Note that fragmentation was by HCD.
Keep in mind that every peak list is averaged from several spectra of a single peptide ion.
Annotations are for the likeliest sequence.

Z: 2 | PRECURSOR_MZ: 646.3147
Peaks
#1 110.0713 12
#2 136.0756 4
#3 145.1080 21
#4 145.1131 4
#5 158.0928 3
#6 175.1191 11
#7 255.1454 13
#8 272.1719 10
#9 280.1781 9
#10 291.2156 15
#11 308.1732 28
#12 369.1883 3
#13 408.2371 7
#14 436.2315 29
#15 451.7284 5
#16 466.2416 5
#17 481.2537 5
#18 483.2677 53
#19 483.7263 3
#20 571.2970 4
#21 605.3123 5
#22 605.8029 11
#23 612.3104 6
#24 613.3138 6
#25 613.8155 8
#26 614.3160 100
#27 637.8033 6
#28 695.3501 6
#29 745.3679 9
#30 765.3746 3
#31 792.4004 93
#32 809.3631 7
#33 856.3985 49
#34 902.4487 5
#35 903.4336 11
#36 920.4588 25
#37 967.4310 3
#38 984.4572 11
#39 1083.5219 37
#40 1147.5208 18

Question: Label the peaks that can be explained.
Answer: 614.32 precursor-64^2; 792.40 y7-64; 483.27 y4; 856.40 y7; 436.23 b2; 308.17 b1; 920.46 y8-64; 145.11 intact tag; 255.15 y2-17; 984.46 y8; 175.12 y1; 272.17 y2; 745.37 b5-64; 280.18 a1; 408.24 a2; 809.36 b5; 612.31 y5; 637.80 precursor-17^2; 695.35 y6-64; 466.24 y4-17; 136.08 imm(Y); 158.09 y1-17; 967.43 y8-17; 369.19 y3-17; 483.73 y8-18^2

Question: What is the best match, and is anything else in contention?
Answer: (+144.10)-YQPM(+15.99)EPNPR
Chance of being right: 99%

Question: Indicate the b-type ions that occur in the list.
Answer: b1, b2 and b5.